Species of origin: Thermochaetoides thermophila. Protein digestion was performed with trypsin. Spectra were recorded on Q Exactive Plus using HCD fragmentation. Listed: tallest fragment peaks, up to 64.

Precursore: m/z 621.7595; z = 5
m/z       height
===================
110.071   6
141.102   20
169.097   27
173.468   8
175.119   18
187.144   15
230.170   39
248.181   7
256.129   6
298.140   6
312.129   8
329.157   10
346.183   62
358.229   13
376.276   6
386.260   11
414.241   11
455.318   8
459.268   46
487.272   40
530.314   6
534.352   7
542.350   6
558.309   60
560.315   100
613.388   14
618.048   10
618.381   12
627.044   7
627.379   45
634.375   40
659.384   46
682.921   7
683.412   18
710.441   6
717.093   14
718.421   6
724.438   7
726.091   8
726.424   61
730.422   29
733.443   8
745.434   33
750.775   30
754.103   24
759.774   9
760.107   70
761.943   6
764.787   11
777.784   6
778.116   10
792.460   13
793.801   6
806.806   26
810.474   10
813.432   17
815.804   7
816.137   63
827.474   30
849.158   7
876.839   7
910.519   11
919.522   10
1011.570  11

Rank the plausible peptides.
(tmt)-QEAPASPK(tmt)PASK(tmt)PAETPAVTLGNR 0.99

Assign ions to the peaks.
* 175.119 = y1
* 346.183 = y3
* 459.268 = y4
* 560.315 = y5
* 659.384 = y6
* 730.422 = y7
* 827.474 = y8
* 414.241 = y8 2+
* 919.522 = y16 2+
* 764.787 = y18 3+
* 793.801 = y19 3+
* 358.229 = b1
* 487.272 = b2
* 558.309 = b3
* 813.432 = b6
* 634.375 = b8 2+
* 718.421 = b10 2+
* 761.943 = b11 2+
* 627.379 = b12 3+
* 683.412 = b14 3+
* 726.424 = b15 3+
* 760.107 = b16 3+
* 792.460 = b17 3+
* 816.137 = b18 3+
* 849.158 = b19 3+
* 329.157 = y3-NH3
* 910.519 = y9-H2O
* 530.314 = a3
* 141.102 = internal AP-CO
* 169.097 = internal AP
* 256.129 = internal PAS
* 298.140 = internal EAP
* 455.318 = internal PK(tmt)
* 542.350 = internal SPK(tmt)
* 613.388 = internal ASPK(tmt)
* 710.441 = internal PASPK(tmt)
* 230.170 = tag ion

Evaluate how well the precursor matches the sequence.
From the calculated m/z, 621.7592, an error of +0.4 ppm follows.